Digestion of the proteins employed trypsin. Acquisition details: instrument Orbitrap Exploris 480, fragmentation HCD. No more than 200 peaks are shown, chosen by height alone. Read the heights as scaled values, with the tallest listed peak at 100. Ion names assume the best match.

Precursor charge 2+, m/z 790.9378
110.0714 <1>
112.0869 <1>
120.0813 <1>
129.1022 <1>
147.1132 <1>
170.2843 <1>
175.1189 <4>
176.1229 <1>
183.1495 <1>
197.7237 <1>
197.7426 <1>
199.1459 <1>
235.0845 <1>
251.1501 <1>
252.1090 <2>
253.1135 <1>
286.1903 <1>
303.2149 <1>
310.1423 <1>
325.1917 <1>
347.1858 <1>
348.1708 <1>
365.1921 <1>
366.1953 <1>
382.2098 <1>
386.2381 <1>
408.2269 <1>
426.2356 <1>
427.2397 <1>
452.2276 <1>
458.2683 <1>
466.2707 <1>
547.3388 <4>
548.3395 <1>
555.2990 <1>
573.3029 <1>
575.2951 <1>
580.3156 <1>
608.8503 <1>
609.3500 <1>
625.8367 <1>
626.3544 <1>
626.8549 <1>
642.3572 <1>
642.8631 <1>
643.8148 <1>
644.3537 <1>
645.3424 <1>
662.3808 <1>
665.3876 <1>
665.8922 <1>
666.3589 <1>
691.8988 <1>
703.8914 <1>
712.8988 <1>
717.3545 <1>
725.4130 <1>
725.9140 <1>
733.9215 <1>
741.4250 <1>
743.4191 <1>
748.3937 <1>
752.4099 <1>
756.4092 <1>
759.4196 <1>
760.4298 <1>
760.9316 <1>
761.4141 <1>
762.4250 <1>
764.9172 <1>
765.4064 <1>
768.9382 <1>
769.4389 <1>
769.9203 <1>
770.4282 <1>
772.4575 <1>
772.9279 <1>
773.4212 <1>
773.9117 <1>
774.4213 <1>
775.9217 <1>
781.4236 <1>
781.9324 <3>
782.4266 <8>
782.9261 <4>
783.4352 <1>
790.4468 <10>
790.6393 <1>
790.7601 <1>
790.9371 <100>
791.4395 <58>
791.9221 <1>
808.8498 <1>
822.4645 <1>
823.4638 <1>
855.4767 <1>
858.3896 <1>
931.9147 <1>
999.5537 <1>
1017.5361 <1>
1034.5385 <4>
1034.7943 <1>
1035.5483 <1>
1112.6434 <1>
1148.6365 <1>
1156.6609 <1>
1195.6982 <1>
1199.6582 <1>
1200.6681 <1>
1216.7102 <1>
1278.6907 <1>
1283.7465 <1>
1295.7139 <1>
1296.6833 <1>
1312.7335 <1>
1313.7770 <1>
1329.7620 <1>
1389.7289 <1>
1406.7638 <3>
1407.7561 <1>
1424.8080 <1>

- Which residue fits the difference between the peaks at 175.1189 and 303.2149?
  The spacing of 128.0960 matches lysine (K), whose residue mass is 128.0950.

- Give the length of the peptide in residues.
  Length: 13 residues.

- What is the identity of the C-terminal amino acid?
  Arginine [R].

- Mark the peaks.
  - y1 +R, 175.12
- y2 +K, 303.21
- y4 +LM, 547.34
- y6 +PD, 759.42
- y7++ +R, 458.27
- y10 +SLT, 1216.71
- y10++, 608.85
- y11 +I, 1329.76
- y11++, 665.39
- y12++ +H, 733.92
- b2 +NH, 252.11
- b3 +I, 365.19
- b4 +S, 452.23
- b6 +LT, 666.36
- b7 +R, 822.46
- b9 +PD, 1034.54
- b11 +LM, 1278.69
- b12 +K, 1406.76
- b12++, 703.89
- y2-NH3, 286.19
- y5-H2O, 644.35
- y5-NH3, 645.34
- y8-NH3, 999.55
- y9-NH3, 1112.64
- y10-NH3, 1199.66
- y11-NH3, 1312.73
- y12-NH3++, 725.41
- b2-NH3, 235.08
- b3-H2O, 347.19
- b3-NH3, 348.17
- b12-NH3, 1389.73
- prec-H2O++, 781.93
- prec-NH3++, 782.43
- prec++, 790.94
- int. HI, 251.15
- Imm-H, 110.07
- Imm-R-NH3, 112.09
- y1 M+1, 176.12
- b2 M+1, 253.11
- b3 M+1, 366.20
- y4 M+1, 548.34
- y10++ M+1, 609.35
- y11++ M+1, 665.89
- y12-NH3++ M+1, 725.91
- y6 M+1, 760.43
- prec-NH3++ M+1, 782.93
- prec++ M+1, 791.44
- b7 M+1, 823.46
- b9 M+1, 1035.55
- y10-NH3 M+1, 1200.67
- b12 M+1, 1407.76

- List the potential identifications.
  NHISLTRPDLMKR - 0.99

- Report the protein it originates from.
  Fibronectin type-III domain-containing protein (Amuc_1593, B2ULM6), residues 150 to 162.

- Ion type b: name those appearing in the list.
  b2, b3, b4, b6, b7, b9, b11 and b12.

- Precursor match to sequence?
  Computed m/z 790.9381, giving -0.4 ppm error.